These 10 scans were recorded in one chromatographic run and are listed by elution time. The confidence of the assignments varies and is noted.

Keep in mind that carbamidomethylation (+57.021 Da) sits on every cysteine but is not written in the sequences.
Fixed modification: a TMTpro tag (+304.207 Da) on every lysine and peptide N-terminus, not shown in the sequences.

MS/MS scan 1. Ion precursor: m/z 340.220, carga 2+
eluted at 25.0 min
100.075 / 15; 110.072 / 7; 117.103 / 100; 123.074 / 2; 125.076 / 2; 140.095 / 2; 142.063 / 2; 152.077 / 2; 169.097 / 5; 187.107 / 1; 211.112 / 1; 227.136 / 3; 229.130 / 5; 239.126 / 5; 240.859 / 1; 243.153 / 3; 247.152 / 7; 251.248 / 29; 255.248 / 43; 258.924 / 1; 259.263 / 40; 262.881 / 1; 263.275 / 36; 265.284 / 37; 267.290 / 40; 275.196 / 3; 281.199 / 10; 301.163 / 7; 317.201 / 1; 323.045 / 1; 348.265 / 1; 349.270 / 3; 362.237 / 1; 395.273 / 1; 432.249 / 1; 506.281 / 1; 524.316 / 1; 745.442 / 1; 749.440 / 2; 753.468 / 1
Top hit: no confident match

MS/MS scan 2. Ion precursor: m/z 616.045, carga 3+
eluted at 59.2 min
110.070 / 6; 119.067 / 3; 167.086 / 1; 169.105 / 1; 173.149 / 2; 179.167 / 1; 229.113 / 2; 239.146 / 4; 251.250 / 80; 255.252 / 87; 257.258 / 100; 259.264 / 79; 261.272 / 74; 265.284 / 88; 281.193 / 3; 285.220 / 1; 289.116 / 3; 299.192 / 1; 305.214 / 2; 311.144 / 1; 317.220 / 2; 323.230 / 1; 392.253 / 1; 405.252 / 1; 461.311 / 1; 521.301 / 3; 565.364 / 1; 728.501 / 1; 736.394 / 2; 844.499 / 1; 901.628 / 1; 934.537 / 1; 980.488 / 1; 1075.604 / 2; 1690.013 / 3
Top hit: unknown

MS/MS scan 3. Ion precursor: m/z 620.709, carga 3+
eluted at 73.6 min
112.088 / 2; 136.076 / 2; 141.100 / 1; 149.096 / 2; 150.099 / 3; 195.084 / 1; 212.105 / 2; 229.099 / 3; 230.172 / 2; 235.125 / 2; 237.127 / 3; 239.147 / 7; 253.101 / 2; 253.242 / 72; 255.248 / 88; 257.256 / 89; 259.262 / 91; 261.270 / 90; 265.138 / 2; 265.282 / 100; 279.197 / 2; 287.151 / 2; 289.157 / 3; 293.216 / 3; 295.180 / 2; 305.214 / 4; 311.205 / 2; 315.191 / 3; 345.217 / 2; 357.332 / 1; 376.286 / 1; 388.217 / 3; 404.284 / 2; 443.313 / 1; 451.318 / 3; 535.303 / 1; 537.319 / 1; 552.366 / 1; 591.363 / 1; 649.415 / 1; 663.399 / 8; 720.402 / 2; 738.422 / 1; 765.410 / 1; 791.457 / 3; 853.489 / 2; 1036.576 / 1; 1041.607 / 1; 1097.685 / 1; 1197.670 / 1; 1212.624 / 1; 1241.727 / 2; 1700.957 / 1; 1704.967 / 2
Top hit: VMETKPDK
Confidence: toss-up
Not ruled out: none close
Peak assignments: whole tag 305.21 | a1+ 376.29 | b1+ 404.28 | y1+ 451.32 | y3+ 663.40 | y7-NH3++ 720.40 | b4+ 765.41

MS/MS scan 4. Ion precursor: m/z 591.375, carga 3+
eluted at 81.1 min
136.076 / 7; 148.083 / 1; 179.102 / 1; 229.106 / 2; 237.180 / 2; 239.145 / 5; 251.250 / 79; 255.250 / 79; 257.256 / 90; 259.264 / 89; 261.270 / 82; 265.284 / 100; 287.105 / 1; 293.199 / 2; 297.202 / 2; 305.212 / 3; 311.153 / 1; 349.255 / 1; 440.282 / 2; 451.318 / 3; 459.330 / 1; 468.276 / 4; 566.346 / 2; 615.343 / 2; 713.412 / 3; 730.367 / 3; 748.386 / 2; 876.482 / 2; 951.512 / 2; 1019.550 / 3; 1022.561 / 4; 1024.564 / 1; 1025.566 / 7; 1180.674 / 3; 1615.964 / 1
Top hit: none found

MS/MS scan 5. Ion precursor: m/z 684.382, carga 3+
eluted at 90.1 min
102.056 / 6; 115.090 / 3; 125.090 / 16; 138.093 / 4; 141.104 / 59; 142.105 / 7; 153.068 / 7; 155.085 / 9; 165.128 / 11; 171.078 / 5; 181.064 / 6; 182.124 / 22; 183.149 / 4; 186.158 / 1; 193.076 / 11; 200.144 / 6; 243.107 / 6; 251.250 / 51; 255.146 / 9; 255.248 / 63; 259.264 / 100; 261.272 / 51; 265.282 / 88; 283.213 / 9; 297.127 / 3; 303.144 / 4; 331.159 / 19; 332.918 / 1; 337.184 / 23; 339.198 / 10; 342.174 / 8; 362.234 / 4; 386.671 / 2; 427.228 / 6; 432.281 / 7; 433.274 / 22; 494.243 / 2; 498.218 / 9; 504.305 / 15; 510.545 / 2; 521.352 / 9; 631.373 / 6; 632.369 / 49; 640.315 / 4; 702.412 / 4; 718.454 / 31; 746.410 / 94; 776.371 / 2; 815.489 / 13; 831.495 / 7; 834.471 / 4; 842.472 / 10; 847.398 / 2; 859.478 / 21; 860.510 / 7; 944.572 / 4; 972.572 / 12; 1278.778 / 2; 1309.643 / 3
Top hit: no reliable match

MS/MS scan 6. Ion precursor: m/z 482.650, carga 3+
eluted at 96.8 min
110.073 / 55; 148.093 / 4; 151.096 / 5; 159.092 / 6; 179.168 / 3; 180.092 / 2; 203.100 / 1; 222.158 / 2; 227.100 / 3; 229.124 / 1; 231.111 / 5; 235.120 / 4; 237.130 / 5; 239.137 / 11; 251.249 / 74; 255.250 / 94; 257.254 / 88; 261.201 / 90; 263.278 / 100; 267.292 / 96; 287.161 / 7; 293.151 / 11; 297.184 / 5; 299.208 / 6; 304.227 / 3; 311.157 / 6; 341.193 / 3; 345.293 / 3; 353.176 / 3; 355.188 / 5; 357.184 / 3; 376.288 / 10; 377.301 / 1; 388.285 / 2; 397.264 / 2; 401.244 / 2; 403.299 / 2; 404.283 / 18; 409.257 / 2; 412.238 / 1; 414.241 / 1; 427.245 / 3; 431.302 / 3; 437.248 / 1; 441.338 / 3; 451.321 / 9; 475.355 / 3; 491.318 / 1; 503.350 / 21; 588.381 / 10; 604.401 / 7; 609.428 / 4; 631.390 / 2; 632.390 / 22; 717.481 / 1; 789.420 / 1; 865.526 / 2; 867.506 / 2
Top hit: VVEILHK
Confidence: long shot
Not ruled out: none close
Peak assignments: imm. H 110.07 | a1+ 376.29 | b1+ 404.28 | y1+ 451.32 | a2+ 475.36 | b2+ 503.35 | y2+ 588.38 | a3+ 604.40 | b3+ 632.39

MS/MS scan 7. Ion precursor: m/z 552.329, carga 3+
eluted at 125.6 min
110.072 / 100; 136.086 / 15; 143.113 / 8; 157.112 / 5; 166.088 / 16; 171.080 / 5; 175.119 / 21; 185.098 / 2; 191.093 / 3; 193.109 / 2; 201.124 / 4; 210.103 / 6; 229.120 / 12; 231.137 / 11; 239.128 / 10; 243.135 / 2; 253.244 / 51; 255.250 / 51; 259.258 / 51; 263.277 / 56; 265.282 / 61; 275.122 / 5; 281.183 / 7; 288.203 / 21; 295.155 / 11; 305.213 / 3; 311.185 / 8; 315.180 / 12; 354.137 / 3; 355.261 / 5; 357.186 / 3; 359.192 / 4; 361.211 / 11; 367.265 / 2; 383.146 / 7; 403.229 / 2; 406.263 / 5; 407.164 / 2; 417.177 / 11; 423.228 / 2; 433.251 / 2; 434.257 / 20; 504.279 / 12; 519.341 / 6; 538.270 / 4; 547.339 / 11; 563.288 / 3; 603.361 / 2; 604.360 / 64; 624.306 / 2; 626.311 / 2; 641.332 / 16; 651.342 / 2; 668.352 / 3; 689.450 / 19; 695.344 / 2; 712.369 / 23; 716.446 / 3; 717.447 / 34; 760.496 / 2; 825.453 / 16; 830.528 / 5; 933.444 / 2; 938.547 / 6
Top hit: no peptide assigned

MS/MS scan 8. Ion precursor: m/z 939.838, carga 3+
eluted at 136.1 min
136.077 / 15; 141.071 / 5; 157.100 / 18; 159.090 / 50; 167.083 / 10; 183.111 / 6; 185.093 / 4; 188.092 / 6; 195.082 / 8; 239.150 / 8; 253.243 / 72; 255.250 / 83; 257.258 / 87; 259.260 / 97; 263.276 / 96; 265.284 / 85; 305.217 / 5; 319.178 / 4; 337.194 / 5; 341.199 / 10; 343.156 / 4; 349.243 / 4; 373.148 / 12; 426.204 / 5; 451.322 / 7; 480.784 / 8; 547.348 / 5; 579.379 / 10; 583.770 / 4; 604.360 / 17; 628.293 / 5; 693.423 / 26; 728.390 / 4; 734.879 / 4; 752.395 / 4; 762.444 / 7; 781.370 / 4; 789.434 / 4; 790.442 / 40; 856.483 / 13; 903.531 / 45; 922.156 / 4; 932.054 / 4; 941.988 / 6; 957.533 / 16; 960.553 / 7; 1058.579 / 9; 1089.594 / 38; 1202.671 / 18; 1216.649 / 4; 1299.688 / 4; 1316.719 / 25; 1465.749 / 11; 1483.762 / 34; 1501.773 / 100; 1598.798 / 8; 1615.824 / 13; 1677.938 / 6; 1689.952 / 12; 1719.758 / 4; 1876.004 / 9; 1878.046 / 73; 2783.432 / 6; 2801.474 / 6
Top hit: no confident match

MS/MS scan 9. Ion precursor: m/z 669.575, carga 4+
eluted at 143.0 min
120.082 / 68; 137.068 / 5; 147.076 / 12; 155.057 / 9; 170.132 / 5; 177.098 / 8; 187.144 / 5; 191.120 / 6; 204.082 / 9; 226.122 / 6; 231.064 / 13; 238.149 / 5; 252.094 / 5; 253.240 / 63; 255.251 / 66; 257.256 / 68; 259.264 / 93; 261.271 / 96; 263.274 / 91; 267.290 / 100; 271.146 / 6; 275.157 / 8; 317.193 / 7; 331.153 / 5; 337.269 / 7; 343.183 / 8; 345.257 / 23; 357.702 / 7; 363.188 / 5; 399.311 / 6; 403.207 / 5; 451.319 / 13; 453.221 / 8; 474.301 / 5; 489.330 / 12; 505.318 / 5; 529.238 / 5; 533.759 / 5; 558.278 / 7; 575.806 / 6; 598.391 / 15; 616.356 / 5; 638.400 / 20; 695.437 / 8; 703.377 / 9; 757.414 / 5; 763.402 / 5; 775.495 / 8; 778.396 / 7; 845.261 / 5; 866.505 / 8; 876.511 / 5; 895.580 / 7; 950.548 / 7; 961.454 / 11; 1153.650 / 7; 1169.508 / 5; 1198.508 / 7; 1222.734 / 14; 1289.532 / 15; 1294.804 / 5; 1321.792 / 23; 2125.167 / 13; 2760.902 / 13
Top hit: no peptide assigned

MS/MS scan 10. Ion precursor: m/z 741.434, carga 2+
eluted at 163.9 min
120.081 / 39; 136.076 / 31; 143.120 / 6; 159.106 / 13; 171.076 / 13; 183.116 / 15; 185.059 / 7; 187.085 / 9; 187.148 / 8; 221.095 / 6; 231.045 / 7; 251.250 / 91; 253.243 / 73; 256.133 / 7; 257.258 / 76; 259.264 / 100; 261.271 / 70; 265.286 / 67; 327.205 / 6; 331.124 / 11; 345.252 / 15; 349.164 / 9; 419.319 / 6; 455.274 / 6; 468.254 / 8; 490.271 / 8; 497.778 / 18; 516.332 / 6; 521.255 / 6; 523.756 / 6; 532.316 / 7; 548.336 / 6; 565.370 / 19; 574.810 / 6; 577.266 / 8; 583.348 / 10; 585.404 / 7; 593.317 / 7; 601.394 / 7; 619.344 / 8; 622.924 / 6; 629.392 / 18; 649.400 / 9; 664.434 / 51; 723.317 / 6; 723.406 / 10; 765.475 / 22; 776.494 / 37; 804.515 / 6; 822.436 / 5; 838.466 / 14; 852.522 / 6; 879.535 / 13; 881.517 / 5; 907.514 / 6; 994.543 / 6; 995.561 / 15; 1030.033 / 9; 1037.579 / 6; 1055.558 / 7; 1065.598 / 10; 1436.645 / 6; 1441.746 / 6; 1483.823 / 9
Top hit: no reliable match

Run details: The sample was sourced from Cricetulus griseus. Sample details: run type: fraction series; strain: CHO-K1 GS; material: cells; extract: tryptic peptides, high pH reversed-phase fraction; fraction: fraction 3. The protein sample was treated with trypsin for digestion. Instrument used: timsTOF Pro.